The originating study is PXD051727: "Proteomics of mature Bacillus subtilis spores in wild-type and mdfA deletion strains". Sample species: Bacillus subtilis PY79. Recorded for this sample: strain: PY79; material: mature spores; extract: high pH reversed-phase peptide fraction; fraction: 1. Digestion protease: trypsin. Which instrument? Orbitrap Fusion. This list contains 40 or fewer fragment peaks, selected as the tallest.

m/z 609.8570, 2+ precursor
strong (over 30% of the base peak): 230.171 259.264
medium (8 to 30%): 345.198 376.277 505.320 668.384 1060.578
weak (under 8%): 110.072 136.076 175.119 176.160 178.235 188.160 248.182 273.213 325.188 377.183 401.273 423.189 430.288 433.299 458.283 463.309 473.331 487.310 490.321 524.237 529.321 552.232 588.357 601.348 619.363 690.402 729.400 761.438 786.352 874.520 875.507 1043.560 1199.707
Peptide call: (tmt)-N(deam)LAAEGGK(tmt) (0.99)
Modifications: a TMT 6/10/11-plex tag on the N-terminus, deamidation on N1 and a TMT 6/10/11-plex tag on K8
Calculated monoisotopic mass: 1217.7021 Da
Precursor error: -2.2 ppm
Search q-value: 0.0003
Protein's organism: Bacillus subtilis
Measured neutral mass: 1217.699 Da
What each peak is: tag ion = 230.17, b1 = 345.20, y1 = 376.28, a2 = 430.29, y2 = 433.30, b2 = 458.28, y3 = 490.32, b3 = 529.32, prec-17^2 = 601.35, y4 = 619.36, y5 = 690.40, b5 = 729.40, y6 = 761.44, y7 = 874.52